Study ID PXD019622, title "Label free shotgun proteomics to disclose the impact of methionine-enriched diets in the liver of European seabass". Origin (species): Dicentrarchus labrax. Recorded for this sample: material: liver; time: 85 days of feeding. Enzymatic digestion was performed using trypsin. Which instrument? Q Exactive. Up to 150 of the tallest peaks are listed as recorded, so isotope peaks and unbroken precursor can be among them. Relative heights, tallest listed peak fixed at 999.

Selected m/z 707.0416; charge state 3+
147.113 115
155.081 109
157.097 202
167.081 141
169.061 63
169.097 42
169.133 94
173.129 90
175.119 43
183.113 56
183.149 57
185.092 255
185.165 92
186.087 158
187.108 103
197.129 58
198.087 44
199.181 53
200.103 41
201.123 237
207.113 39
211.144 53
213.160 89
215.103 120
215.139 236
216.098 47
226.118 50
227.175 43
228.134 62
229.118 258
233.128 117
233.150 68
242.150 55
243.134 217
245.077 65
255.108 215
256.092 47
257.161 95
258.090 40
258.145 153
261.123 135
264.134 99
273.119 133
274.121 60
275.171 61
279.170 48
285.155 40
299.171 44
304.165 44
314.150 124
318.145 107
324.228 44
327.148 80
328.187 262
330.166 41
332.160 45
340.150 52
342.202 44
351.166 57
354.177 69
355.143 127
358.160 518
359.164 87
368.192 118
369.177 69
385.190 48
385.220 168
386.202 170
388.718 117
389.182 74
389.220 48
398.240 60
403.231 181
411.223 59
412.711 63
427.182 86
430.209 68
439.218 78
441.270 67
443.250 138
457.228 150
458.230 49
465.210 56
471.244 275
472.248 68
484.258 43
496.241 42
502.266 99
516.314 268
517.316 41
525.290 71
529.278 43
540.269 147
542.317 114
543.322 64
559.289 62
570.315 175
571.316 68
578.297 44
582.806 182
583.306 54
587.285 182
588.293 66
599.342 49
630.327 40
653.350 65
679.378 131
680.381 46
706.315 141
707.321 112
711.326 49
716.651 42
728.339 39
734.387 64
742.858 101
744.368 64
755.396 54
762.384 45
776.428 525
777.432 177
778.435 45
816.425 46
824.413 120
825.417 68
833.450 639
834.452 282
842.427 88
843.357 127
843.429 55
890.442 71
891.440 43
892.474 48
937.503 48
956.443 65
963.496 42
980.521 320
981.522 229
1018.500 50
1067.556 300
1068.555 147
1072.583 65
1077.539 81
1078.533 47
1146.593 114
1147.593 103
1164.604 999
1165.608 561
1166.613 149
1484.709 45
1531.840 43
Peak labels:
ion	m/z
y10	1164.604
y7	833.450
y10 isotope	1165.608
y6	776.428
b3	358.160
y8	980.521
y9	1067.556
y7 isotope	834.452
b4	471.244
y4	516.314
internal DLV	328.187
internal DL	229.118
internal PS	185.092
internal SL	201.123
a2	215.139
y8 isotope	981.522
b2	243.134
internal GQS-H2O	255.108
internal VG	157.097
y10 2+	582.806
y3	403.231
y6 isotope	777.432
b5	570.315
y3-NH3	386.202
y3-H2O	385.220
internal GQ	186.087
y2-NH3	258.145
internal EDLV	457.228
y10 2nd isotope	1166.613
y9 isotope	1068.555
internal PS-H2O	167.081
a4	443.250
internal PY	261.123
internal GQS	273.119
y5	679.378
internal PSF-H2O	314.150
b8-H2O	824.413
internal PY-CO	233.128
y6 2+	388.718
y1	147.113
a5	542.317
y10-H2O	1146.593
internal GP	155.081
internal GPY	318.145
y10-H2O isotope	1147.593
internal PYLQ	502.266
y2-H2O	257.161
internal LV-CO	185.165
internal SL-CO	173.129
internal LV	213.160
b8	842.427
b3 isotope	359.164
internal PSFG	389.182
b4 isotope	472.248
b8-H2O isotope	825.417
b5 isotope	571.316
internal ED	245.077
a5 isotope	543.322
y2	275.171
internal LVGQ	398.240
internal GQS isotope	274.121
internal LP-CO	183.149
internal FGPY	465.210
internal SL-H2O	183.113
internal LQ	242.150
b8 isotope	843.429
y10 2+ isotope	583.306
b7	755.396
internal LP	211.144
b3-H2O	340.150
internal EDLV isotope	458.230
y6 2+ isotope	389.220
b9-H2O	937.503
internal QS	216.098
y5 isotope	680.381
y7-NH3	816.425
internal PSF	332.160
y6 2nd isotope	778.435
internal QS-H2O	198.087
y8-NH3	963.496
a3	330.166
y4 isotope	517.316
internal VGQ	285.155
internal PYLQQ	630.327
Ranked matches:
#1 LEDLVGQSLPSFGPYLQQK (99%)
Modified residues: none | Elemental formula: C97H151N23O30 | Cleavages seen: 16 of 18 | Protein's organism: Dicentrarchus labrax | Residues the ladder does not order: L1-E2, G6-Q7